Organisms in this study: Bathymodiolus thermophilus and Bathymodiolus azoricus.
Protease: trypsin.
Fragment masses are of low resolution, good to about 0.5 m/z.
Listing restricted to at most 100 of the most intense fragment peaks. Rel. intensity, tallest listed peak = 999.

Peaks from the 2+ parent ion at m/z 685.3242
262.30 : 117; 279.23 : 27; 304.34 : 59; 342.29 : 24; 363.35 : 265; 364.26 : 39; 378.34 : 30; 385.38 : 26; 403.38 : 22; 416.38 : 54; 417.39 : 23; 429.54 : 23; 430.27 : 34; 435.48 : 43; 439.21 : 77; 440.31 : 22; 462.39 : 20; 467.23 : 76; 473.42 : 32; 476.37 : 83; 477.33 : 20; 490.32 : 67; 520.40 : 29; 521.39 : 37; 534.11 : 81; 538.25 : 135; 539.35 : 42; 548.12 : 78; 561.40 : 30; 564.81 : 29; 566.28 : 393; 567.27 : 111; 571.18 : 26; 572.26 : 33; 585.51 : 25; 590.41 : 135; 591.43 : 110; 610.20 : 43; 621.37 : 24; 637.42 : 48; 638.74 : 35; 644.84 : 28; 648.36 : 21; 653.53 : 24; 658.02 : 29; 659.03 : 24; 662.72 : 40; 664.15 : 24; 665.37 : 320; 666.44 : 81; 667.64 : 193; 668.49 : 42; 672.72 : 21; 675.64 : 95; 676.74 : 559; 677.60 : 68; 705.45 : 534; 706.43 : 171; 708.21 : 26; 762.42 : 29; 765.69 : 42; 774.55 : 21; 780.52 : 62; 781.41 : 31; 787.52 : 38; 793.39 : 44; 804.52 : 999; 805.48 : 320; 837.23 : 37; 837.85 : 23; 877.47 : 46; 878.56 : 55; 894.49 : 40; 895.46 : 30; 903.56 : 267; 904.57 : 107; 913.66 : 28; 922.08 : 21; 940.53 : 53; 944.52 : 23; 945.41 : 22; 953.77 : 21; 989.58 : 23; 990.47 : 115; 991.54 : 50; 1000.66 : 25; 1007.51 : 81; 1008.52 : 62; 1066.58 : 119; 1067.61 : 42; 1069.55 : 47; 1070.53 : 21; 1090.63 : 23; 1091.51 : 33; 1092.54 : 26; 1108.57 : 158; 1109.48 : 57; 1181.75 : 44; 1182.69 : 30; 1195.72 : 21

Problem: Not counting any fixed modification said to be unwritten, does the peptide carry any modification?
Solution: No, none to report.

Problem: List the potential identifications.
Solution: GMDYVVDNITSR (0.99)

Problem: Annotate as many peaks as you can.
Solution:
262.30 → y2
363.35 → y3
476.37 → y4
590.41 → y5
705.45 → y6
804.52 → y7
903.56 → y8
1066.58 → y9
534.11 → y9²⁺
1181.75 → y10
467.23 → b4
566.28 → b5
665.37 → b6
780.52 → b7
894.49 → b8
1007.51 → b9
1108.57 → b10
1195.72 → b11
787.52 → y7-NH3
762.42 → b7-H2O
877.47 → b8-NH3
989.58 → b9-H2O
990.47 → b9-NH3
1090.63 → b10-H2O
1091.51 → b10-NH3
439.21 → a4
538.25 → a5
637.42 → a6
676.74 → precursor-H2O²⁺
364.26 → y3 isotope
477.33 → y4 isotope
567.27 → b5 isotope
666.44 → b6 isotope
706.43 → y6 isotope
781.41 → b7 isotope
805.48 → y7 isotope
904.57 → y8 isotope
991.54 → b9-NH3 isotope
1008.52 → b9 isotope
1067.61 → y9 isotope
1092.54 → b10-NH3 isotope
1109.48 → b10 isotope
1182.69 → y10 isotope

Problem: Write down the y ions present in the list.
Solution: y2, y3, y4, y5, y6, y7, y8, y9 and y10.

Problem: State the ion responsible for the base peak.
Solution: The ion y7 gives the peak at m/z 804.52; it corresponds to the last 7 residues (VDNITSR), charge 1+.